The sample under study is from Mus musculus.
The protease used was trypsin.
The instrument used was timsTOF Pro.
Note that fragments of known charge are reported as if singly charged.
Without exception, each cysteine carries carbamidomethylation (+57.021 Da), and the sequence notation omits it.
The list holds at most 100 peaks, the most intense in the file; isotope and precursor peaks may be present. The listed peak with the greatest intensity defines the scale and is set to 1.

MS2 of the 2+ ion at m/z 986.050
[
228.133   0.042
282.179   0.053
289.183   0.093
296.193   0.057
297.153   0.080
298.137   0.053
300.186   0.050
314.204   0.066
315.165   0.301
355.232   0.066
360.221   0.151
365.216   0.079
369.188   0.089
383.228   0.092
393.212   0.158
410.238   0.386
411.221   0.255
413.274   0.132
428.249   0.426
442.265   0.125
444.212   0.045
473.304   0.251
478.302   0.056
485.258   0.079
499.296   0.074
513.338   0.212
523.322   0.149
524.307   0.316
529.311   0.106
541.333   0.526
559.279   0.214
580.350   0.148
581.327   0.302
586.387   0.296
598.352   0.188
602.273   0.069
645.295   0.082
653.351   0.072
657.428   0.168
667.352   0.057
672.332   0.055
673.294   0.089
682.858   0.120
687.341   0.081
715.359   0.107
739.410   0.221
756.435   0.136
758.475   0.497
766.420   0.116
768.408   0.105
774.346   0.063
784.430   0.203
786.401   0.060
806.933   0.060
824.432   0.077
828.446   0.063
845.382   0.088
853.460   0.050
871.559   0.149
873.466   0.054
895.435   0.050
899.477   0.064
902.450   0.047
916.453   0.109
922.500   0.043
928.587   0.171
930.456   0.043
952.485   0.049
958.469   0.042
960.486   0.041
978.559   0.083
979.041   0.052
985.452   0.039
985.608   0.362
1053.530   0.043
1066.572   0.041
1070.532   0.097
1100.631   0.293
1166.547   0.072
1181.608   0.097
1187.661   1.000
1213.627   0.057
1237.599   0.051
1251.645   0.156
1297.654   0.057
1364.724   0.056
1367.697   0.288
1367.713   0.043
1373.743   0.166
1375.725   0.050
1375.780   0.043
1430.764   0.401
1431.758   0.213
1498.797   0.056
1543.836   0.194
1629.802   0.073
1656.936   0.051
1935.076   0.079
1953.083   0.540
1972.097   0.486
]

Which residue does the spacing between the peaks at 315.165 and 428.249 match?
The match is leucine or isoleucine (L/I): gap 113.084, residue mass 113.084.

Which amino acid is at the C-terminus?
Lysine (K).

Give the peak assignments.
mz,ion
289.183,y3
360.221,y4
473.304,y5
586.387,y6
657.428,y7
758.475,y8
871.559,y9
928.587,y10
1100.631,y12
1187.661,y13
1373.743,y14
1430.764,y15
1543.836,y16
1656.936,y17
228.133,b2
315.165,b3
428.249,b4
541.333,b5
598.352,b6
784.430,b7
1213.627,b12
1498.797,b15
297.153,b3-H2O
298.137,b3-NH3
410.238,b4-H2O
411.221,b4-NH3
523.322,b5-H2O
524.307,b5-NH3
580.350,b6-H2O
581.327,b6-NH3
766.420,b7-H2O
853.460,b8-H2O
1297.654,b13-NH3
1367.697,b14-H2O
513.338,a5
756.435,a7
314.204,internal-SLL
413.274,internal-VSLL
1431.758,y15 M+1

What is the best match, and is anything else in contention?
QVSLLGWSDGGITALIAAAK
Reliability: almost certain
Competing matches: none in contention

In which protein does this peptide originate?
Serine hydrolase BPHL (Bphl, Q8R164), residues 132 to 151.